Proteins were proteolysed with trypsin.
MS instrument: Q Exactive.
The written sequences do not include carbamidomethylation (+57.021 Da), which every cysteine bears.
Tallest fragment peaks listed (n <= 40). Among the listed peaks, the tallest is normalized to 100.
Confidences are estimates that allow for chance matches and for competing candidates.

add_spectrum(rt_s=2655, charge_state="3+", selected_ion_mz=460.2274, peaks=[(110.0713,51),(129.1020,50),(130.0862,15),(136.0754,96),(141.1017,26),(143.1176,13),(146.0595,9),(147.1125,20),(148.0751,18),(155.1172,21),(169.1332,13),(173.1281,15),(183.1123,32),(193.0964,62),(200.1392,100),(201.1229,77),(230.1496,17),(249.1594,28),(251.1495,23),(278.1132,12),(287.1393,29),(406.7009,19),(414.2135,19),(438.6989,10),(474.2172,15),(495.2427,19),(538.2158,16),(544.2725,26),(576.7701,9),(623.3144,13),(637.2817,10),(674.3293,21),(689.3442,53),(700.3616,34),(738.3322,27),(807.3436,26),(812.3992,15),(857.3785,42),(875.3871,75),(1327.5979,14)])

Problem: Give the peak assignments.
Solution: y1 +K (147.1125); y4 +DEM(+15.99) (538.2158); y5 +V (637.2817); y6 +T (738.3322); y7 +H (875.3871); y1-H2O (129.1020); y1-NH3 (130.0862); y2-CH4SO (230.1496); y4-CH4SO (474.2172); y6-CH4SO (674.3293); y7-H2O (857.3785); a2 (200.1392); internal YIH (414.2135); immonium H (110.0713); immonium Y (136.0754)

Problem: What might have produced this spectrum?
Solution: NIYIHTVDEM(+15.99)K (confidence 0.98)

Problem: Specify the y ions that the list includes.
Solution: y1, y4, y5, y6 and y7.

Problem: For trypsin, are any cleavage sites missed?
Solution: The peptide contains none.

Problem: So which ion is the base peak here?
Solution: It is a2 at m/z 200.1392: the first 2 residues (NI), charge 1+, minus CO.